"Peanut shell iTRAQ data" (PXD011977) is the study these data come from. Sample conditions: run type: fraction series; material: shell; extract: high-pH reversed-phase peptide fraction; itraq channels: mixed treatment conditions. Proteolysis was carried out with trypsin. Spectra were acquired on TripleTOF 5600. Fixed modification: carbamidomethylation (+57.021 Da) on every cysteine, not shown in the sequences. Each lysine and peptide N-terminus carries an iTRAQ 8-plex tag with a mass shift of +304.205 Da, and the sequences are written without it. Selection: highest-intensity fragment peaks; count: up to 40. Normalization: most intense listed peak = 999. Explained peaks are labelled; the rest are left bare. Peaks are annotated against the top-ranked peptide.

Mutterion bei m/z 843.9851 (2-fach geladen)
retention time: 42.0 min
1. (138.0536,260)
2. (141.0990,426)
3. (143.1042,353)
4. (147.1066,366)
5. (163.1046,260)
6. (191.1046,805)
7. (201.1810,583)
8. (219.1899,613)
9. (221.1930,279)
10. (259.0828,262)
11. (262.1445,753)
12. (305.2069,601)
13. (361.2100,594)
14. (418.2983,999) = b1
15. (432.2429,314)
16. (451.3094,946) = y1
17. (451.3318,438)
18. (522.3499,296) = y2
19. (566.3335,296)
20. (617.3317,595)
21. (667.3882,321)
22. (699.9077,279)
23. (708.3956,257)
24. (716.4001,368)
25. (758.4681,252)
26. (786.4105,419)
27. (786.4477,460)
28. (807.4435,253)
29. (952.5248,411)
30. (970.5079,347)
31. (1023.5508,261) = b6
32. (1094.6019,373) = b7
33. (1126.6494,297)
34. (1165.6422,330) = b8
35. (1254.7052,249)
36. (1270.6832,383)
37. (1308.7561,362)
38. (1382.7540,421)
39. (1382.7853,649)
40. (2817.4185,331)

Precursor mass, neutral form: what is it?
M = (m/z − 1.00728) × 2 = 1685.956 Da.

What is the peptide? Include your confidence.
{"LSEFLEAAAK": "99%"}

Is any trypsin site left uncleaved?
Zero missed sites.

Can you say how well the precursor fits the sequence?
The theoretical m/z is 843.9979, which gives an error of -15.2 ppm.

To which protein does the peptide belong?
Importin N-terminal domain-containing protein (Ahy_B09g099703, A0A444XUK2), residues 787 to 796; the same sequence is also encoded elsewhere (other genes: 2).

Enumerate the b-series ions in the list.
b1, b6, b7 and b8.